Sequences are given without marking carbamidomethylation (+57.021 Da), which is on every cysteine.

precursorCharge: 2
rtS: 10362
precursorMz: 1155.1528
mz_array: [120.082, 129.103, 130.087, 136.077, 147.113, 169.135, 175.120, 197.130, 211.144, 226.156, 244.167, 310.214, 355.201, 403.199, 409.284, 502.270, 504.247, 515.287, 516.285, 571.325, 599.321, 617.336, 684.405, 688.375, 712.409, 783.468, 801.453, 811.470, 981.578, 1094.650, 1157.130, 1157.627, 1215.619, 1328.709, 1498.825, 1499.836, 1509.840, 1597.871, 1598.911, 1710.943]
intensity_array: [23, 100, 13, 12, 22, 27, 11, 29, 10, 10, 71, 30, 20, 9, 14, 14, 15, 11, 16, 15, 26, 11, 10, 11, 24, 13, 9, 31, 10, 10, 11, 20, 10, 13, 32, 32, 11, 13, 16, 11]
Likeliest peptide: (-17.03)-QYKPVLVGLIEEGVLALMEPK
Match confidence: 99%
Monoisotopic mass: 2308.2752 Da | Bonds covered: 12 of 20 | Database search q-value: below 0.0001 | Protein: V-type proton ATPase subunit E (VMA4, O94072) | Residues: 111-131 | Measured neutral mass: 2308.291 Da
Fragment ions:
mz,ion
129.103,y1-H2O+
130.087,y1-NH3+
136.077,imm(Y)
147.113,y1+
169.135,int(PV-CO)
197.130,int(PV)
226.156,y2-H2O+
244.167,y2+
310.214,int(PVL)
355.201,y3-H2O+
403.199,b3+
409.284,int(PVLV)
504.247,y4+
571.325,a5+
599.321,b5+
617.336,y5+
684.405,a6+
688.375,y6+
712.409,b6+
801.453,y7+
811.470,b7+
981.578,b9+
1094.650,b10+
1215.619,y11+
1328.709,y12+
1498.825,y14+
1499.836,y14+ isotope
1597.871,y15+
1710.943,y16+

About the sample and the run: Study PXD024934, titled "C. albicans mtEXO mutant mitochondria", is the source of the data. The material is from Candida albicans. The sample: material: isolated mitochondria; extract: FASP trypsin digest. Enzymatic digestion was performed using trypsin. Which instrument and fragmentation? LTQ Orbitrap Elite and HCD.